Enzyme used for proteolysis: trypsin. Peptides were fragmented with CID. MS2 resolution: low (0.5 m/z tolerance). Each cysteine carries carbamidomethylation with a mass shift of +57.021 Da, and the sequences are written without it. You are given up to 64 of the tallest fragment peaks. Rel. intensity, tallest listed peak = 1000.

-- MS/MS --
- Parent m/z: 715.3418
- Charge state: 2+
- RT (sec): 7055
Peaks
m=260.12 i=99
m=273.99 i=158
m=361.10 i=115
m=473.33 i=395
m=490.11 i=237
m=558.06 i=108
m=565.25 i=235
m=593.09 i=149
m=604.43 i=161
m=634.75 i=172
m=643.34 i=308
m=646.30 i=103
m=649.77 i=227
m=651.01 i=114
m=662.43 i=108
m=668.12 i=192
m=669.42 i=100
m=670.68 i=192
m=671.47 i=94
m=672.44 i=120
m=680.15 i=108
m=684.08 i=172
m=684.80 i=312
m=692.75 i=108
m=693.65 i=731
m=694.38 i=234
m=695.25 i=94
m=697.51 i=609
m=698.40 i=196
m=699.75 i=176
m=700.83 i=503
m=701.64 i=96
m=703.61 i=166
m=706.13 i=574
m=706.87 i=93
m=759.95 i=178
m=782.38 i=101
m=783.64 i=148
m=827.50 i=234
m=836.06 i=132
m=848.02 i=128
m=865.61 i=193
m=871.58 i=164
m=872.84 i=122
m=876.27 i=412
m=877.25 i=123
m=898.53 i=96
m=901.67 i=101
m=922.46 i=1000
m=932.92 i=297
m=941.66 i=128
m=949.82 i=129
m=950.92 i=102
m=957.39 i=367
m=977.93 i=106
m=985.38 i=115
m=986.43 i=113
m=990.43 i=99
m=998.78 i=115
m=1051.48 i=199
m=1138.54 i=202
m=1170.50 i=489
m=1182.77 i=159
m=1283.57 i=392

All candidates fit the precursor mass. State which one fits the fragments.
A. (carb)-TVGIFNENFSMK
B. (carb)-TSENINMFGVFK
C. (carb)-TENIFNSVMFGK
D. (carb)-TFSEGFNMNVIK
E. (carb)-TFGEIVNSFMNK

(carb)-TFSEGFNMNVIK (D). Matched b and y ion counts: 3 for A, 3 for B, 5 for C, 12 for D and 3 for E.

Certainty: good
Marked peaks: y(2) at 260.12, y(4) at 473.33, y(5) at 604.43, y(7) at 865.61, y(8) at 922.46, y(9) at 1051.48, y(10) at 1138.54, y(11)^2+ at 643.34, b(5) at 565.25, b(8) at 957.39, b(10) at 1170.50, b(11) at 1283.57, b(3)-18 at 361.10, b(4)-18 at 490.11, b(6)-18 at 694.38, precursor-18^2+ at 706.13, b(6)-18 iso1 at 695.25